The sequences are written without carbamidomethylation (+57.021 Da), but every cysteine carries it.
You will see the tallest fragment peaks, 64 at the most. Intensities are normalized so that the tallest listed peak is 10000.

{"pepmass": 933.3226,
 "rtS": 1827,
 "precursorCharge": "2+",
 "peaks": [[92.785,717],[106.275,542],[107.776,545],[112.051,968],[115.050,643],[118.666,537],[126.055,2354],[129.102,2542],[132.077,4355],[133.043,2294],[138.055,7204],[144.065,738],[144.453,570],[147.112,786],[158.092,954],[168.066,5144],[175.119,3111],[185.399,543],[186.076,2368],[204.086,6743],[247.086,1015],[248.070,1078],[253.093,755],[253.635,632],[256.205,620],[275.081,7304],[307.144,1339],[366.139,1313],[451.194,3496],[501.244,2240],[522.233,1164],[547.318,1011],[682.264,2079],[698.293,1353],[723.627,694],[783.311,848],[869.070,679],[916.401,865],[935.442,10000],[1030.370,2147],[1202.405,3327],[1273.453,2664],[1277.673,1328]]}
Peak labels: y1 = 147.112, y2 = 307.144, y4 = 451.194, y5 = 522.233, y6 = 682.264, y7 = 783.311, y9 = 1030.370, y11 = 1202.405, y12 = 1273.453, b2 = 275.081, y1-H2O = 129.102, a2 = 247.086, Imm-C(cam) = 133.043
Possible sequences:
1. NCSCAAGDSCTCAGSCK (near certain, 99%)
Chemical formula: C65H108N24O30S5; Error: +2.1 ppm; Share of listed intensity explained: 34%; Bonds covered: 10 of 16; Protein: Metallothionein-2 (MT2A, P02795); Taxon: Homo sapiens

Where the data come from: Derived from Homo sapiens. Peptides were fragmented with HCD.